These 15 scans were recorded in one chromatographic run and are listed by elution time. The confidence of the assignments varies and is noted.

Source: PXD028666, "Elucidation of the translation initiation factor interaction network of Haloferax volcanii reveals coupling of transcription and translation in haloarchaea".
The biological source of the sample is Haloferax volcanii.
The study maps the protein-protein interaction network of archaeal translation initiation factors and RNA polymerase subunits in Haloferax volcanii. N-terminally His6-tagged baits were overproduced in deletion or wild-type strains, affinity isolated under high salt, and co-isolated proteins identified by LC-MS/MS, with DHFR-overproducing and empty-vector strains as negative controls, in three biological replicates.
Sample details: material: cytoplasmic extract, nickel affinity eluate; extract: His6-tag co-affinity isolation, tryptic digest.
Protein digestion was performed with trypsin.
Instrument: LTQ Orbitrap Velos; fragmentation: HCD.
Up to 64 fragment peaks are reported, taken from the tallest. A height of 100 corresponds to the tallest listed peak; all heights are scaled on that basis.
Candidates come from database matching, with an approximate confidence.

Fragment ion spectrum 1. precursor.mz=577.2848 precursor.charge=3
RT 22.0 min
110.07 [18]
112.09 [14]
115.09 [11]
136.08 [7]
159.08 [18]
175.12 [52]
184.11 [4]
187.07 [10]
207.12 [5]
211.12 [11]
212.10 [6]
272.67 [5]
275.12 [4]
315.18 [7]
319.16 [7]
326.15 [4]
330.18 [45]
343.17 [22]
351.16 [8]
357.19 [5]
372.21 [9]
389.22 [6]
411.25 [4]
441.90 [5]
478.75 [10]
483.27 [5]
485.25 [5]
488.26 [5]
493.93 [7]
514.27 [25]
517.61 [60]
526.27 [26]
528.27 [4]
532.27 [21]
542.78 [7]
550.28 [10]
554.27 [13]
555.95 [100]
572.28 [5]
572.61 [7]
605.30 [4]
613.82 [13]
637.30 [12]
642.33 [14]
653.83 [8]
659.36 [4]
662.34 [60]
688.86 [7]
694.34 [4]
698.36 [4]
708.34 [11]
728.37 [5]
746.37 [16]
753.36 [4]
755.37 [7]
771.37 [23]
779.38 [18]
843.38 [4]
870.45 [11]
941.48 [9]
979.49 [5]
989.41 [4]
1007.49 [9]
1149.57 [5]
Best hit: DARPNM(+15.99)AAVENRVN(+0.98)R
Probability: 95%
Close rivals: none in contention
Molecular formula: C68H116N26O25S
Monoisotopic mass: 1728.8326 Da
Cleavages seen: 8 of 14
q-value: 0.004
Neutral mass: 1728.833 Da
Matched peaks:
112.09,imm. R-17
159.08,a2
175.12,y1
187.07,b2
212.10,b4-17^2
315.18,a3
326.15,b3-17
330.18,y5^2
343.17,b3
351.16,b6^2
389.22,y3
485.25,int(NRVN(+0.98))
526.27,a5
554.27,b5
555.95,precursor-64^3
637.30,y11-17^2
642.33,y5-17
659.36,y5
662.34,y12-64^2
694.34,y12^2
708.34,b7-64
771.37,y6-17
779.38,b8-64
843.38,b8
870.45,y7-17
941.48,y8-17
1007.49,b10-64

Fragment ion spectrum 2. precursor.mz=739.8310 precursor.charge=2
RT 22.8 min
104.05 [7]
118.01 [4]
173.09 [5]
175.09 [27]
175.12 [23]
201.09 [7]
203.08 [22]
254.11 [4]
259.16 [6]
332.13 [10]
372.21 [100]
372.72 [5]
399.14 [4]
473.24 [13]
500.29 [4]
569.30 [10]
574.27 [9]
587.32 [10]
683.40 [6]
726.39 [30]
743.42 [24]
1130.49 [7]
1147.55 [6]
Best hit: MAESDSDPESVRR
Probability: 90%
Close rivals: none in contention
Molecular formula: C57H95N19O25S
Monoisotopic mass: 1477.6467 Da
Cleavages seen: 5 of 12
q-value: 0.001
Neutral mass: 1477.647 Da
Specificity: one end was not made by the enzyme
Matched peaks:
104.05,imm. M
173.09,int(AE-28)
175.09,a2
175.12,y1
201.09,int(AE)
203.08,b2
332.13,b3
372.21,y6^2
473.24,y8^2
500.29,y4-17
569.30,int(PESVR)
574.27,y10^2
726.39,y6-17
743.42,y6

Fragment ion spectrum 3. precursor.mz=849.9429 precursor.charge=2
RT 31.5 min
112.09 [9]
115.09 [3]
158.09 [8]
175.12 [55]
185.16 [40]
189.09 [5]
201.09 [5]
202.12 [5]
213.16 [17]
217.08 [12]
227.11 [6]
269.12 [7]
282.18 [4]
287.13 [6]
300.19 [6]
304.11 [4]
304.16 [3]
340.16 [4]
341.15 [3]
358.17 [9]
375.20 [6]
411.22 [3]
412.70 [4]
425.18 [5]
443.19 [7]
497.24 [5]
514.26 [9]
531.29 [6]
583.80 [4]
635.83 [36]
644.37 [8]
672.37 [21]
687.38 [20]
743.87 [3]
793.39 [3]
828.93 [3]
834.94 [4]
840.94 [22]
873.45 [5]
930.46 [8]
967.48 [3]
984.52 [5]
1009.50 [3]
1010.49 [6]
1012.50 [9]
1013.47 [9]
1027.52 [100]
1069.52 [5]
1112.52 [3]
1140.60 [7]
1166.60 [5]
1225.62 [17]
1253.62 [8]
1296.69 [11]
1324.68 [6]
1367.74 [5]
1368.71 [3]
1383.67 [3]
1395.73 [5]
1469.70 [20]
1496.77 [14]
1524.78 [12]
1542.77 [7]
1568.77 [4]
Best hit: LVSESRPGGEGVGVAER
Probability: 99%
Close rivals: none in contention
Molecular formula: C70H119N23O26
Monoisotopic mass: 1697.8697 Da
Cleavages seen: 14 of 16
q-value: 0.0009
Neutral mass: 1697.871 Da
Specificity: one end was not made by the enzyme
Matched peaks:
112.09,imm. R-17
158.09,y1-17
175.12,y1
185.16,a2
189.09,int(SE-28)
201.09,int(AE)
213.16,b2
217.08,int(SE)
282.18,b3-18
287.13,y2-17
300.19,b3
304.11,int(SES)
304.16,y2
341.15,int(PGGE)
358.17,y3-17
375.20,y3
411.22,b4-18
497.24,int(PGGEGV)
514.26,y11^2
531.29,y5
583.80,y12-17^2
635.83,y13^2
644.37,a6
672.37,b6
687.38,y7
743.87,y15^2
793.39,y16^2
840.94,precursor-18^2
873.45,y9
930.46,y10
984.52,a10
1009.50,y11-18
1010.49,y11-17
1012.50,b10
1027.52,y11
1069.52,b11
1166.60,y12-17
1225.62,b13
1253.62,y13-17
1296.69,a14
1324.68,b14
1367.74,a15
1395.73,b15
1469.70,y15-17
1496.77,a16
1524.78,b16
1568.77,y16-17

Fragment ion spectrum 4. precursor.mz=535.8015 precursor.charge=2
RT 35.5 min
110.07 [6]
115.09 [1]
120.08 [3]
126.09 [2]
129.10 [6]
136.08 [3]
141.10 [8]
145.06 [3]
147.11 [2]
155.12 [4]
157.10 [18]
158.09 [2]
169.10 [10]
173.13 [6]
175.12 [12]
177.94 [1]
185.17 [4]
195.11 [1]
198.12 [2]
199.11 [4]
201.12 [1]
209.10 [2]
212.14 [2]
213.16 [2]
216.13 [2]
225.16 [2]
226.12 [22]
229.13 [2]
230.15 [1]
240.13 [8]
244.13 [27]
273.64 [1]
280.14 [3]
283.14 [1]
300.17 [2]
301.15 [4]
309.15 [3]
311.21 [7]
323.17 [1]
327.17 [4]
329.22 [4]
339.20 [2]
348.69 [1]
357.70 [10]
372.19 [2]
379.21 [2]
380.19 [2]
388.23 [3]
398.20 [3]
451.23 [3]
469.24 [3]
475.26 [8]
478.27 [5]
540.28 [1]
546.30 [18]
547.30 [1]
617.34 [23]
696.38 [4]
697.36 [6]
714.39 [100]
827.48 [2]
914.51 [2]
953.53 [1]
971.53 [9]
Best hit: VGSLPAASAAAR
Probability: 75%
Close rivals: none in contention
Neutral mass: 1069.588 Da
Matched peaks:
129.10,a2
141.10,int(PA-28)
145.06,int(GS)
157.10,b2
158.09,y1-17
169.10,int(PA)
173.13,int(SL-28)
175.12,y1
201.12,int(SL)
216.13,a3
226.12,b3-18
229.13,y2-17
240.13,int(PAA)
244.13,b3
300.17,y3-17
301.15,int(AASA)
327.17,int(PAAS)
339.20,b4-18
348.69,y8-18^2
357.70,y8^2
388.23,y4
398.20,int(PAASA)
469.24,int(PAASAA)
475.26,y5
546.30,y6
617.34,y7
696.38,y8-18
697.36,y8-17
714.39,y8
827.48,y9
914.51,y10
971.53,y11

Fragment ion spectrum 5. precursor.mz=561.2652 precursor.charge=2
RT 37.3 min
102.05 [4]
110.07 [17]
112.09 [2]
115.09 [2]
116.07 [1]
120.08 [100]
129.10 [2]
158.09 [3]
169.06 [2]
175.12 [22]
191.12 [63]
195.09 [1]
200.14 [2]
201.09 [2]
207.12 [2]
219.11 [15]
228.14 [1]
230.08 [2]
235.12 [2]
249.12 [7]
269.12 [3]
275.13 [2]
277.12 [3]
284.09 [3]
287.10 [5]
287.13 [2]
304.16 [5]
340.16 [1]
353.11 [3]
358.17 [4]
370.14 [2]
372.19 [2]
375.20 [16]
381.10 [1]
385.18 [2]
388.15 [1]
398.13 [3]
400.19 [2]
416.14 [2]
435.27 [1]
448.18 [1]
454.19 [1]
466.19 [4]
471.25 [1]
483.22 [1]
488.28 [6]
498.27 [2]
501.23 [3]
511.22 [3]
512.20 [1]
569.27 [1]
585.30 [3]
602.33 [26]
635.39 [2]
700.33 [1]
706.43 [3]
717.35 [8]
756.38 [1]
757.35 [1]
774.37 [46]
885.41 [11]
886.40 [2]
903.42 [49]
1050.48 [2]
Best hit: AFEGDNIAER
Probability: 99%
Close rivals: none in contention
Molecular formula: C47H72N14O18
Monoisotopic mass: 1120.5149 Da
Cleavages seen: 9 of 9
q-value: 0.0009
Neutral mass: 1120.516 Da
Specificity: one end was not made by the enzyme
Matched peaks:
102.05,imm. E
112.09,imm. R-17
120.08,imm. F
158.09,y1-17
175.12,y1
191.12,a2
200.14,int(NI-28)
201.09,int(AE)
219.11,b2
228.14,int(NI)
230.08,int(DN)
249.12,int(FE-28)
277.12,int(FE)
287.10,int(GDN)
287.13,y2-17
304.16,y2
358.17,y3-17
375.20,y3
400.19,int(GDNI)
416.14,int(EGDN)
471.25,y4-17
488.28,y4
585.30,y5-17
602.33,y5
700.33,y6-17
717.35,y6
757.35,y7-17
774.37,y7
885.41,y8-18
903.42,y8
1050.48,y9

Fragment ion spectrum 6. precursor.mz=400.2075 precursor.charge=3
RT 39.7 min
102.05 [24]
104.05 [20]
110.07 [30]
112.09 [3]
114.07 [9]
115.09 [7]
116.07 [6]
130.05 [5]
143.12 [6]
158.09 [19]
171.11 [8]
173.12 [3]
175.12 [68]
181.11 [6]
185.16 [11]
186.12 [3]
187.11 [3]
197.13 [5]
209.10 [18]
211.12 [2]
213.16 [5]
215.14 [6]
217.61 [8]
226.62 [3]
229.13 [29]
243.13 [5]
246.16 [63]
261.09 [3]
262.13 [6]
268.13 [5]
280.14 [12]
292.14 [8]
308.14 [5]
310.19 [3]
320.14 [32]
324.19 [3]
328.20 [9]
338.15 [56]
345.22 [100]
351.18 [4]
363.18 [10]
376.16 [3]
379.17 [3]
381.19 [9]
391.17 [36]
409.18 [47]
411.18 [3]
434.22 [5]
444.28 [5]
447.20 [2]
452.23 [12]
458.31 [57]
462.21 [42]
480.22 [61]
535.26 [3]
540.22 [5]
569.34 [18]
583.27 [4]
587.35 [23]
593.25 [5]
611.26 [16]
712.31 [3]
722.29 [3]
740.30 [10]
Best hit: EAHAAMELVAR at M+1
Probability: 99%
Close rivals: none in contention
Molecular formula: C50H84N16O16S
Monoisotopic mass: 1196.5972 Da
Cleavages seen: 8 of 10
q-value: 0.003
Neutral mass: 1197.601 Da (M+1 peak)
Matched peaks:
102.05,a1
104.05,imm. M
110.07,imm. H
112.09,imm. R-17
143.12,int(VA-28)
158.09,y1-17
171.11,int(VA)
173.12,y3^2
175.12,y1
181.11,int(AH-28)
185.16,int(LV-28)
209.10,int(AH)
213.16,int(LV)
215.14,int(EL-28)
229.13,y2-17
243.13,int(EL)
246.16,y2
261.09,int(ME)
280.14,int(AHA)
320.14,b3-18
328.20,y3-17
338.15,b3
345.22,y3
351.18,int(AHAA)
381.19,a4
391.17,b4-18
409.18,b4
411.18,int(HAAM)
452.23,a5
458.31,y4
462.21,b5-18
480.22,b5
569.34,y5-18
583.27,a6
587.35,y5
593.25,b6-18
611.26,b6
712.31,a7
722.29,b7-18
740.30,b7

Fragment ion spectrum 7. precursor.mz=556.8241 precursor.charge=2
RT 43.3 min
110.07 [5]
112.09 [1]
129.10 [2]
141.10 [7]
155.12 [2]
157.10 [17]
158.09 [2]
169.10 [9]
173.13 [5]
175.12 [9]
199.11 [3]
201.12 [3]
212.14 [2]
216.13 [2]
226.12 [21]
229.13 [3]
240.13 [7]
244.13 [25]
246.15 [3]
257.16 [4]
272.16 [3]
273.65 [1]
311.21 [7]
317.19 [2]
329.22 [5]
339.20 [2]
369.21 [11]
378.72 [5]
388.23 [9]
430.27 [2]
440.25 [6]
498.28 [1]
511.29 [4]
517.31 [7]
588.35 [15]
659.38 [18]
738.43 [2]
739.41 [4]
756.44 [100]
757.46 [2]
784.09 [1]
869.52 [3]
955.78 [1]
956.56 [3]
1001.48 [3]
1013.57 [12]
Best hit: no confident match
Neutral mass: 1111.634 Da

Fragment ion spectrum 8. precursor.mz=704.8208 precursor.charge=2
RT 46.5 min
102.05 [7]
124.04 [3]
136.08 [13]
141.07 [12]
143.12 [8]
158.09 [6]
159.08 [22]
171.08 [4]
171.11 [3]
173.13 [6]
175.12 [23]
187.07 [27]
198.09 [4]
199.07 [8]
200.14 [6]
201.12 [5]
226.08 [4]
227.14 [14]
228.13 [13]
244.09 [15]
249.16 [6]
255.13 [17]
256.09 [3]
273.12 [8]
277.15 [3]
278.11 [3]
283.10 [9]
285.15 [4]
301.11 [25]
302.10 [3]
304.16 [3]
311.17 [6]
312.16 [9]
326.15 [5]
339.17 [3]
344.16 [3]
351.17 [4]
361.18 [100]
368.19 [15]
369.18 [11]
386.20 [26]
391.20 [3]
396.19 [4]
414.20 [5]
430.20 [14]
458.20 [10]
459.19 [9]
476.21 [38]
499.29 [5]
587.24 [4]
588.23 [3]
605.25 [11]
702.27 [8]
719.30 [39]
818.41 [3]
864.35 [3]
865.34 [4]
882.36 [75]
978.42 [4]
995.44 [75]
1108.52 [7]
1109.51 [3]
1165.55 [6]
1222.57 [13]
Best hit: GEGGILYNEN(+0.98)GER
Probability: 99%
Close rivals: none in contention
Molecular formula: C58H89N17O24
Monoisotopic mass: 1407.6266 Da
Cleavages seen: 11 of 12
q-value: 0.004
Neutral mass: 1407.627 Da
Matched peaks:
102.05,imm. E
136.08,imm. Y
143.12,int(GI-28)
158.09,y1-17
159.08,a2
171.11,int(GI)
175.12,y1
187.07,b2
226.08,b3-18
228.13,int(GGI)
244.09,b3
249.16,int(LY-28)
273.12,a4
277.15,int(LY)
278.11,int(YN)
283.10,b4-18
301.11,b4
302.10,int(EN(+0.98)G)
304.16,y2
344.16,y3-17
361.18,y3
386.20,a5
391.20,int(LYN)
396.19,b5-18
414.20,b5
458.20,y4-18
459.19,y4-17
476.21,y4
587.24,y5-18
588.23,y5-17
605.25,y5
702.27,y6-17
719.30,y6
864.35,y7-18
882.36,y7
978.42,y8-17
995.44,y8
1108.52,y9
1165.55,y10
1222.57,y11

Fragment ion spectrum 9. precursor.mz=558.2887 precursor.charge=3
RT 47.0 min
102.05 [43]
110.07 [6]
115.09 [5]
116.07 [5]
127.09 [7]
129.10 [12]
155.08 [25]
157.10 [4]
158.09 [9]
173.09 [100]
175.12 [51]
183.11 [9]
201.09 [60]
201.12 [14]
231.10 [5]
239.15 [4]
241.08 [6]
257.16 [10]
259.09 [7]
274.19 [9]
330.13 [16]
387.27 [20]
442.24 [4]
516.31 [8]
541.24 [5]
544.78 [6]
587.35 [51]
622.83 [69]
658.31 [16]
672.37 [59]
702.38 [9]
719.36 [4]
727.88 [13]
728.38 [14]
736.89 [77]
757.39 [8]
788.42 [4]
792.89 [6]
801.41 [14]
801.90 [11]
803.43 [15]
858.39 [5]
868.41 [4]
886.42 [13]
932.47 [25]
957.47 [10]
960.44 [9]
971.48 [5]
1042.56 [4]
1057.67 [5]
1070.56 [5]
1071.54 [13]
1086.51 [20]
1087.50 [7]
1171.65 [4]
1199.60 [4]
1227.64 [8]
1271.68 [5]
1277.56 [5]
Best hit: AEEVGVRETDAELVR
Probability: 99%
Close rivals: none in contention
Molecular formula: C69H117N21O27
Monoisotopic mass: 1671.8428 Da
Cleavages seen: 13 of 14
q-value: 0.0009
Neutral mass: 1671.844 Da
Specificity: one end was not made by the enzyme
Matched peaks:
102.05,imm. E
129.10,int(VG-28)
157.10,int(VG)
158.09,y1-17
173.09,a2
175.12,y1
201.09,b2
231.10,int(ET)
241.08,int(EE-18)
257.16,y2-17
259.09,int(EE)
274.19,y2
330.13,b3
387.27,y3
442.24,int(GVRE)
516.31,y4
544.78,y9^2
587.35,y5
622.83,y11^2
672.37,y12^2
702.38,y6
727.88,y13-18^2
728.38,y13-17^2
736.89,y13^2
792.89,y14-17^2
801.41,y14^2
803.43,y7
932.47,y8
971.48,b9
1070.56,y9-18
1071.54,y9-17
1086.51,b10
1227.64,y11-17

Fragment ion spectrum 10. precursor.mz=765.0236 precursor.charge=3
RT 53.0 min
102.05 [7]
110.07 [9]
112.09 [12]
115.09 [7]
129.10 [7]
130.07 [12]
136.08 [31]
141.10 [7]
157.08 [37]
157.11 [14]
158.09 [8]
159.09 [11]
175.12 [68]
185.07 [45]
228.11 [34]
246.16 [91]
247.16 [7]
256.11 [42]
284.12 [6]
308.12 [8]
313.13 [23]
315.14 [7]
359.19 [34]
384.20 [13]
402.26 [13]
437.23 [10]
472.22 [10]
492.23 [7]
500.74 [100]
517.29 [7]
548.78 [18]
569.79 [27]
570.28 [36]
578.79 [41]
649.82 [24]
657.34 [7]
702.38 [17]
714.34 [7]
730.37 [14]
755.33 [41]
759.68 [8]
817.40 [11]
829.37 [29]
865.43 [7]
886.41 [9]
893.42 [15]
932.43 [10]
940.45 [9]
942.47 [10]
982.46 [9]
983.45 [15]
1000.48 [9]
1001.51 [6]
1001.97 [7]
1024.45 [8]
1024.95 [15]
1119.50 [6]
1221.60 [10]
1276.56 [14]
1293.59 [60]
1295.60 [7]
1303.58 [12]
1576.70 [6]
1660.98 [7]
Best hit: unassigned
Neutral mass: 2292.049 Da

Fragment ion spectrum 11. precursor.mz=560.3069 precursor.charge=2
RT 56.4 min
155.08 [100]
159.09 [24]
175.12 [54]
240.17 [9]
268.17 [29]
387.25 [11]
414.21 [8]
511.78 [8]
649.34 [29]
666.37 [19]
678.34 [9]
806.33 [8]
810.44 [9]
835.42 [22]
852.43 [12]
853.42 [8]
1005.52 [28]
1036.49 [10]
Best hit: PGLWATYRR
Probability: 99%
Close rivals: none in contention
Molecular formula: C52H78N16O12
Monoisotopic mass: 1118.5985 Da
Cleavages seen: 5 of 8
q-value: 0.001
Neutral mass: 1118.599 Da
Specificity: one end was not made by the enzyme
Matched peaks:
155.08,b2
159.09,imm. W
175.12,y1
240.17,a3
268.17,b3
511.78,y8^2
649.34,y5-17
666.37,y5
835.42,y6-17
1005.52,y8-17

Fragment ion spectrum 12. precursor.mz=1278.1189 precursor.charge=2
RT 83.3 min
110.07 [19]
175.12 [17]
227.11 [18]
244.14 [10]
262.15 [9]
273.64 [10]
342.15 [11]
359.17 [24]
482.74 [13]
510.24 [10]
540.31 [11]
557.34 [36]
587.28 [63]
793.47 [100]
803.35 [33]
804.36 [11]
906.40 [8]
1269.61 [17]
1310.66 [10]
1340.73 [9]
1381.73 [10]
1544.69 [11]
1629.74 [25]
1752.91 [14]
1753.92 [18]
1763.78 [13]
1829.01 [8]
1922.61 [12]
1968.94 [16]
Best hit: SRDIDTDEELAAVEW(+31.99)VHPTAIR
Probability: 40%
Close rivals: none in contention
Neutral mass: 2554.223 Da
Matched peaks:
110.07,imm. H
175.12,y1
227.11,b2-17
244.14,b2
342.15,b3-17
359.17,b3
540.31,y5-17
557.34,y5
587.28,b5
793.47,y7
803.35,b7
1269.61,precursor-17^2
1310.66,y11
1381.73,y12
1544.69,b14
1752.91,y15
1753.92,y15 M+1
1968.94,y17

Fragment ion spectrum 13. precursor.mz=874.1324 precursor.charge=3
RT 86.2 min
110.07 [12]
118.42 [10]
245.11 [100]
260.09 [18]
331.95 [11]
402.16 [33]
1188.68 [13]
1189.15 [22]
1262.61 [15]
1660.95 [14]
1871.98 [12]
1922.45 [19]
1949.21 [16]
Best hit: SGDAAIVTVRPQKPLSIEPSSEIPE
Probability: 60%
Close rivals: none in contention
Neutral mass: 2619.375 Da
Matched peaks:
245.11,y2
260.09,b3
402.16,b5

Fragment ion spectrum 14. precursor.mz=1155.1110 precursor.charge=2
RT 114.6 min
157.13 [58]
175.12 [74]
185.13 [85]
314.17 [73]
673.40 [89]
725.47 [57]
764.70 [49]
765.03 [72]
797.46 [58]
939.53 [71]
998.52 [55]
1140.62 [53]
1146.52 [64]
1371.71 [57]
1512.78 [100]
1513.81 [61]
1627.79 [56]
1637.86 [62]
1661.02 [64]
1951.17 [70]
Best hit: ALEVLRDAAAEAD(-18.01)SLEAVASVAR
Probability: 20%
Close rivals: ALEVLRDAAAEADSLE(-18.01)AVASVAR (5%); ALEVLRDAAAE(-18.01)ADSLEAVASVAR (5%); ALEVLRDAAAEADS(-18.01)LEAVASVAR (5%)
The peaks do not settle the modification site.
Neutral mass: 2308.207 Da
Matched peaks (top candidate):
157.13,a2
175.12,y1
185.13,b2
314.17,b3
673.40,y7
797.46,b7
939.53,b9
998.52,y20^2
1512.78,y16
1627.79,y17

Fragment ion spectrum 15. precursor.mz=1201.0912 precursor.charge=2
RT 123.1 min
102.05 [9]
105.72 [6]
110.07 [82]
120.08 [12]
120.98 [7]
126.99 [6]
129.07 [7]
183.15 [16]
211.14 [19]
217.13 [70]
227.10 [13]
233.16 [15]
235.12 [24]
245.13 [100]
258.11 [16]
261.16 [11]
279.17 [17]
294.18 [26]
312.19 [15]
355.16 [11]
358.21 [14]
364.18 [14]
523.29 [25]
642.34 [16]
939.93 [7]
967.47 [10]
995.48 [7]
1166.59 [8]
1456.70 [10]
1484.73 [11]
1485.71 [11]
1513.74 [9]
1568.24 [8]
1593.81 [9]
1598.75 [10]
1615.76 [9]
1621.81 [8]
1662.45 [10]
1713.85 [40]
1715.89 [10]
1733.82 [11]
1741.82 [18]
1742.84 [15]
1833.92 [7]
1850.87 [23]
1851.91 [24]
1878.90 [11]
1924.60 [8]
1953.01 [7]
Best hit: AGEPLTVTDEGREWTVHPFLF
Probability: 90%
Close rivals: none in contention
Molecular formula: C111H161N27O33
Monoisotopic mass: 2400.1750 Da
Cleavages seen: 8 of 20
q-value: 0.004
Neutral mass: 2400.168 Da
Specificity: one end was not made by the enzyme
Matched peaks:
102.05,imm. E
110.07,imm. H
120.08,imm. F
129.07,b2
258.11,b3
261.16,y2-18
279.17,y2
294.18,int(PLT-18)
312.19,int(PLT)
355.16,b4
358.21,int(PFL)
523.29,y4
967.47,y16^2
995.48,b10-18
1615.76,y13-17
1713.85,a16
1733.82,y14
1741.82,b16
1878.90,b17